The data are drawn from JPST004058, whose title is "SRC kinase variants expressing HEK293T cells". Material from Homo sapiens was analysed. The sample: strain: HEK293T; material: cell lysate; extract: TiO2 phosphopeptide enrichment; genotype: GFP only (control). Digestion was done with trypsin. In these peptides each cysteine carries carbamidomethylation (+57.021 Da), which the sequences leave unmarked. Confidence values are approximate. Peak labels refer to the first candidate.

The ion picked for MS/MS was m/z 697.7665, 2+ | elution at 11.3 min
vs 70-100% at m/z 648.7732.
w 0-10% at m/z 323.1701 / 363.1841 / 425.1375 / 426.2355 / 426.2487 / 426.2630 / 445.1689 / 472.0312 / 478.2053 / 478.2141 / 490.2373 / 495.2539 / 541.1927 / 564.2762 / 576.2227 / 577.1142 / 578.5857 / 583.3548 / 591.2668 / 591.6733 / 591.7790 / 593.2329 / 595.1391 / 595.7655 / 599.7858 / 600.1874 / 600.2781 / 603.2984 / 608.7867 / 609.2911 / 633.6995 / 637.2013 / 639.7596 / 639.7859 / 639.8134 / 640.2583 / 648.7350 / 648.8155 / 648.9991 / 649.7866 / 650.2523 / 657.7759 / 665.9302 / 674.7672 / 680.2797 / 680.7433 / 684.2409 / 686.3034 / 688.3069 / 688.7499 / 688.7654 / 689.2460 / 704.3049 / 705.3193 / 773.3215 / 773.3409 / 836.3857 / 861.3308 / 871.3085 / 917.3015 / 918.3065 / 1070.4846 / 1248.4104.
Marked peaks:
y3: 363.18
y4: 478.21
y6: 704.30
y7: 871.31
b3: 425.14
b7: 917.30
b10: 1248.41
y6-H2O: 686.30
y7-H3PO4: 773.32
b4-H3PO4: 426.24
b5-H3PO4: 593.23
prec-H3PO4++: 648.77
prec-H2O++: 688.75
prec-NH3++: 689.25
b7 M+1: 918.31
Plausible peptides:
1. KES[Phospho]VS[Phospho]PEDSEK: 0.90
Modified residues: phosphorylation on S3 and phosphorylation on S5
Theoretical neutral mass: 1393.5051 Da
Intensity explained: 60%
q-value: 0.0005
Species: Homo sapiens
Order not shown by the fragments: K1-S3, P6-E7, S9-E10